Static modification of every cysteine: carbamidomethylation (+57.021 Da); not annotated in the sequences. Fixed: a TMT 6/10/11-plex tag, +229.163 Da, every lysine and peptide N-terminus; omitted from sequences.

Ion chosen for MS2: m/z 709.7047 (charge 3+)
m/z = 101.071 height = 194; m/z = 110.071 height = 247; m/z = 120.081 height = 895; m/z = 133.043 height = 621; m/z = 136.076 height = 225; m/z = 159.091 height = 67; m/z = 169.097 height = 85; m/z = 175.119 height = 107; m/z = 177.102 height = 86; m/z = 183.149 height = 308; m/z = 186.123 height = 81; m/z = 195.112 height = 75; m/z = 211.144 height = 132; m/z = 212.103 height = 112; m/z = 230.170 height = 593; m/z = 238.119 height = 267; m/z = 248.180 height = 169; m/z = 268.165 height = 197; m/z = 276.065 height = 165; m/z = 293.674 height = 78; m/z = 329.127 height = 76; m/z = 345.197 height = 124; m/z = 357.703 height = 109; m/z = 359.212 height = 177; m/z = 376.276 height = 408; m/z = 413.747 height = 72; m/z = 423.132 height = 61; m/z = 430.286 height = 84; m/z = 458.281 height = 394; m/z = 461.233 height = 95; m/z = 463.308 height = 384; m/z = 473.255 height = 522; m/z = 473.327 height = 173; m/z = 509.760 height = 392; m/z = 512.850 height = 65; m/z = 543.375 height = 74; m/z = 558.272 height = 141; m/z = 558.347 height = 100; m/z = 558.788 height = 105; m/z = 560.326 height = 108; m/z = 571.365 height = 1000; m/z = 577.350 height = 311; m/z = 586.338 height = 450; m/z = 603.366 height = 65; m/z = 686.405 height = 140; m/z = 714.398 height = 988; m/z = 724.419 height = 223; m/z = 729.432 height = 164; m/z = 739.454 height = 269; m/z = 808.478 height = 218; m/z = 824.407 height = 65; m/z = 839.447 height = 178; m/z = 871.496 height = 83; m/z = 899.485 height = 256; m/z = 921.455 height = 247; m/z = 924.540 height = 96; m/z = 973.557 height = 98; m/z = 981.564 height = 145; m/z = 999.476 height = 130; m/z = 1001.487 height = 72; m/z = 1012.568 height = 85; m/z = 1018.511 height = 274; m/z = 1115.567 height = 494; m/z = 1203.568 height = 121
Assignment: DQIQPLGFCDFNSK
Confidence: 0.99
Mods: only the fixed ones
Calculated monoisotopic mass: 2126.0872 Da
Mass error: +2.4 ppm
Share of listed intensity explained: 48%
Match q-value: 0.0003
From protein: Complement C1q subcomponent subunit A (C1QA, Q5E9E3)
Neutral mass: 2126.092 Da
Stretches of unproven order: P5-L6
Peak identities:
714.398	b4
120.081	imm F
133.043	imm C(cam)
230.170	whole tag
473.255	b2
586.338	b3
376.276	y1
463.308	y2
577.350	y3
724.419	y4
268.165	int PLG
101.071	imm Q
839.447	y5
981.564	b7
686.405	a4
999.476	y6
345.197	b1
1203.568	y8
560.326	y3-NH3
558.347	a3
924.540	b6
423.132	int FCD
Likely interfering peptide: EVIPACLPPPNYMVAAR/3 at m/z 709.71, with y1 175.119, b2 458.281, b3 571.365, b5 739.454, y7 824.407, b6 899.485, y8 921.455, b7 1012.568, y9 1018.511, y10 1115.567

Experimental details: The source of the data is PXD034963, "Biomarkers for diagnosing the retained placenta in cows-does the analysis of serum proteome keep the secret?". The analysed material came from Bos taurus. Serum proteins (35 µg) reduced with DTT, alkylated with iodoacetamide, acetone-precipitated, trypsin-digested, TMT sixplex labelled with pooled internal standard; nanoLC on C18 50 cm column, 120 min gradient, Q Exactive DDA. The sample: material: serum; time: 12-24 h after calving; mixed groups: retained placenta and physiologic puerperium samples plus pooled internal standard. Proteins were subjected to digestion with trypsin. Instrument used: Q Exactive.